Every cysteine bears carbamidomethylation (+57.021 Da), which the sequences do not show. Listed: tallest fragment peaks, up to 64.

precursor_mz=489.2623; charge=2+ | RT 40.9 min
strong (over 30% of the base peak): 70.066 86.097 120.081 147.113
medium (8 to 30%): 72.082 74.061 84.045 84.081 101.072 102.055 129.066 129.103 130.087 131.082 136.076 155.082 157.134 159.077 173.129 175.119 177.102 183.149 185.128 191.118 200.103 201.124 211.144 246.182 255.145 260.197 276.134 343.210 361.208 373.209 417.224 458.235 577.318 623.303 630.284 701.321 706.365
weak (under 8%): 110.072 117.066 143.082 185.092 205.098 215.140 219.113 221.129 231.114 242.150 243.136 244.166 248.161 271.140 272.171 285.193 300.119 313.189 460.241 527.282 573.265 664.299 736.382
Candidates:
1) SAIETSEIK	0.98
PTMs: none
Chemical formula: C41H72N10O17
Precursor error: +2.4 ppm
Matched intensity: 31%
Backbone bonds with an ion: 5 of 8
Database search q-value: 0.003
Precursor neutral mass: 976.510 Da
Identified fragments: 74.061 imm. T; 84.045 imm. E-H2O; 84.081 imm. K-NH3; 86.097 imm. L/I; 102.055 imm. E; 129.103 y1-H2O; 130.087 y1-NH3; 131.082 a2; 147.113 y1; 159.077 b2; 244.166 a3; 260.197 y2; 577.318 y5; 706.365 y6

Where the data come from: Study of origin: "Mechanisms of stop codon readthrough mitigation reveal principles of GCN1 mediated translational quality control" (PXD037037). Organisms in this study: Caenorhabditis elegans and Homo sapiens. Proteolysis: trypsin. Instrument = Q Exactive HF; fragmentation = HCD.